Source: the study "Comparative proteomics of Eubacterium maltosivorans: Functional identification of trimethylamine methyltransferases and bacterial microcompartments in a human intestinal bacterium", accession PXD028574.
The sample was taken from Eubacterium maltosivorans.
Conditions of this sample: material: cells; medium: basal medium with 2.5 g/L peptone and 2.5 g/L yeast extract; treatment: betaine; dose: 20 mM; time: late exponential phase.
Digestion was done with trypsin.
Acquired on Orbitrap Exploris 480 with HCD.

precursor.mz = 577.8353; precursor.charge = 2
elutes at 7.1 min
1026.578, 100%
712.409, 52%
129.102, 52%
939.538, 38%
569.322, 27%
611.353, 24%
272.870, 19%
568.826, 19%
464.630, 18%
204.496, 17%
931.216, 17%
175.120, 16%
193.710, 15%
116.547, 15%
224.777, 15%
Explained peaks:
175.120  y1
611.353  y5
712.409  y6
939.538  y9
1026.578  y10
568.826  precursor-H2O²⁺
569.322  precursor-NH3²⁺
Peptide: KSGGITVSHLR (99%)
Mods: none | Elemental formula: C49H87N17O15 | Error: -0.6 ppm | Explained intensity: 62% | Source protein: Pyruvate:ferredoxin oxidoreductase (nifJ, A0A4P9C5U9) | Position in protein: 458-468